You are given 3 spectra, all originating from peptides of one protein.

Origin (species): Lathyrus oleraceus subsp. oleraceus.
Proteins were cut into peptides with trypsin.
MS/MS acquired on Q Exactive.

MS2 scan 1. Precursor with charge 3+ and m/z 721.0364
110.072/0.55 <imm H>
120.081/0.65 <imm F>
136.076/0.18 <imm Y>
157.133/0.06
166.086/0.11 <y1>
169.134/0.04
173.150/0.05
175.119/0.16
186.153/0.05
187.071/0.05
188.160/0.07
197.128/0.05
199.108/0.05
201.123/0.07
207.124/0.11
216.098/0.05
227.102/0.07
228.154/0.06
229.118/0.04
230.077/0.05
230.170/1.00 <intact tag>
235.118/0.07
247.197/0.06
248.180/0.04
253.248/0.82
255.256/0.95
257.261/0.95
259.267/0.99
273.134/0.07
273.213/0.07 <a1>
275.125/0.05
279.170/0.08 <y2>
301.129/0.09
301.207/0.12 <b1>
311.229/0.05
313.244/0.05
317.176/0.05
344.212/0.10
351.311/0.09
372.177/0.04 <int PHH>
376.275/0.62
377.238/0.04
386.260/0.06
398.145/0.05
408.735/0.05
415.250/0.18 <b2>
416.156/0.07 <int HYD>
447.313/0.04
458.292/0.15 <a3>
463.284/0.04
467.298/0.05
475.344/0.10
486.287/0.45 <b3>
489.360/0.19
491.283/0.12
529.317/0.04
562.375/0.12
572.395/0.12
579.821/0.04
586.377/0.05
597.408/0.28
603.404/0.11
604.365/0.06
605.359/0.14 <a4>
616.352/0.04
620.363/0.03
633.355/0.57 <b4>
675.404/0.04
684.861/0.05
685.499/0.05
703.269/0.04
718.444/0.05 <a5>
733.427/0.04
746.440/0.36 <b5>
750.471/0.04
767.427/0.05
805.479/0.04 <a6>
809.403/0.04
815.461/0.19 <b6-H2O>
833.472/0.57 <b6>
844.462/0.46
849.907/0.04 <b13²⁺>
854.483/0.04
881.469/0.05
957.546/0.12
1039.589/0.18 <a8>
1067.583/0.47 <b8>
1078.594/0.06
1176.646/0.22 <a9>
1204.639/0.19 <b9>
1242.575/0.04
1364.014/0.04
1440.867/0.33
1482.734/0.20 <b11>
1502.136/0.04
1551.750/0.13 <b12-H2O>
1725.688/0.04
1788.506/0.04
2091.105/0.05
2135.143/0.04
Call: [TMT6plex]-ANAFLSPHHYDSEAILF (very strong)

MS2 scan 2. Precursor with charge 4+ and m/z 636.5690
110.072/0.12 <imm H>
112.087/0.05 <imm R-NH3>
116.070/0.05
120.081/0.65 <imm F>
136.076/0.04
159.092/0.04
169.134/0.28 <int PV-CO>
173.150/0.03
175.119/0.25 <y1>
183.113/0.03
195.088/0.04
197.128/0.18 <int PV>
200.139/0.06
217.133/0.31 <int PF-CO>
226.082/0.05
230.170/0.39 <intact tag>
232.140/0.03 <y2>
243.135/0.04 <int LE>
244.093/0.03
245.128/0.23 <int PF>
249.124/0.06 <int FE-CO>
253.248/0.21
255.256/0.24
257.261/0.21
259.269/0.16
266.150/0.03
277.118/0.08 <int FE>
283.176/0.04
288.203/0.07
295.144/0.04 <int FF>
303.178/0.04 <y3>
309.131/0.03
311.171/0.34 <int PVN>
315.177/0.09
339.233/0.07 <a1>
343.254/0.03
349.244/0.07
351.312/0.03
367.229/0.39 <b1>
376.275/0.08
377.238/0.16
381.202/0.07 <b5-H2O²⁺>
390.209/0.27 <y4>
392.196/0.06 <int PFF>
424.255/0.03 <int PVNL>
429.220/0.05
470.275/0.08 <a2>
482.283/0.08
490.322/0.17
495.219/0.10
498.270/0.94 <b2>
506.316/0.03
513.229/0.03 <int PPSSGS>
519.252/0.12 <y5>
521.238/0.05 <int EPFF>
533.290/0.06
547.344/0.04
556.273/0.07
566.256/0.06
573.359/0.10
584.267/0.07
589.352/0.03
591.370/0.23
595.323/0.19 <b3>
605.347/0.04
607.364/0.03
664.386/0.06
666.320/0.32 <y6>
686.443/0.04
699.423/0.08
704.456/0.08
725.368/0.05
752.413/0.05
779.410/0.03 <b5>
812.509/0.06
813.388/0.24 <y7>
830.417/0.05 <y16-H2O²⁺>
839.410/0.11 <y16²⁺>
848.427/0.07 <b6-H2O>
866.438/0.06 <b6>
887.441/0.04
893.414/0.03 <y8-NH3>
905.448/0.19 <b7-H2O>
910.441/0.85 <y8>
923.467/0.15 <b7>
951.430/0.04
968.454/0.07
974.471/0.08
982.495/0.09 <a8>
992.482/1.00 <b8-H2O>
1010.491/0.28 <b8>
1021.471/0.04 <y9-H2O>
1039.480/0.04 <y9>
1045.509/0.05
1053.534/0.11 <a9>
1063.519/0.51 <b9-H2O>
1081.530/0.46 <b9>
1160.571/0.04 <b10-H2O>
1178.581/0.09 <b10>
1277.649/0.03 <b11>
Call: [TMT6plex]-HMPPSSGSAPVNLEPFFESAGR (very strong)

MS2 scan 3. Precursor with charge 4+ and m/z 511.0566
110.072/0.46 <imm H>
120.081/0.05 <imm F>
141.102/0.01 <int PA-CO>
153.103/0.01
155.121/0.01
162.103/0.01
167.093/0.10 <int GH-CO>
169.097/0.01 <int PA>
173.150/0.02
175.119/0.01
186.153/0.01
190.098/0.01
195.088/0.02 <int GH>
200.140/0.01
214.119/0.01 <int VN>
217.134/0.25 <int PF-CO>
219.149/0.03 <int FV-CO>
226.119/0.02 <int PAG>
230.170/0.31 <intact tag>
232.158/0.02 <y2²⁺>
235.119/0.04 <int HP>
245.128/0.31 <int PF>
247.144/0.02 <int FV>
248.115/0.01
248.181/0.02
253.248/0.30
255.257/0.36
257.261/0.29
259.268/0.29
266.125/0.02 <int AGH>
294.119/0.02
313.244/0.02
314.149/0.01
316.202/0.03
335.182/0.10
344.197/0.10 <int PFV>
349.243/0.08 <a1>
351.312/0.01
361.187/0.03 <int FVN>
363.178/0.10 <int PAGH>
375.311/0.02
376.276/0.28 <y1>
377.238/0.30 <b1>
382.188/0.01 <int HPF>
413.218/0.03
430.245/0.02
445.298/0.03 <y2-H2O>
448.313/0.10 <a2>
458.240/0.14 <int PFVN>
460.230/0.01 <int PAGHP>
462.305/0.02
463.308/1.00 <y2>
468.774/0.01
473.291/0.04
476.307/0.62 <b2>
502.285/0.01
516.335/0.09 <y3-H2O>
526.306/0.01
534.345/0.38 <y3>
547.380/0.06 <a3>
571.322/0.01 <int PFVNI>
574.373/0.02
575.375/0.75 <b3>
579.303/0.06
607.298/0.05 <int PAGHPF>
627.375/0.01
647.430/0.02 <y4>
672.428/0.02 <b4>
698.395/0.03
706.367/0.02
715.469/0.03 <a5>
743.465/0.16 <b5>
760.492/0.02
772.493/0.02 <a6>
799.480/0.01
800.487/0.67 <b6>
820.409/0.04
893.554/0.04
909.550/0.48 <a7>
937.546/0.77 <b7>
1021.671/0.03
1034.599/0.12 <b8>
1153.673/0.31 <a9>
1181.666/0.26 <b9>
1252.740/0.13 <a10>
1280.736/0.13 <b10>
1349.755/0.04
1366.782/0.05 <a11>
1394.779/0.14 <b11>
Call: [TMT6plex]-FVVPAGHPFVNIASK[TMT6plex] (very strong)

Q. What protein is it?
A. p54 protein (p54, O49927, Pisum sativum).

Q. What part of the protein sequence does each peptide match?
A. ANAFLSPHHYDSEAILF (137-153), HMPPSSGSAPVNLEPFFESAGR (205-226), FVVPAGHPFVNIASK (394-408).

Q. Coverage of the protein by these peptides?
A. They cover 54 of 483 residues (11%).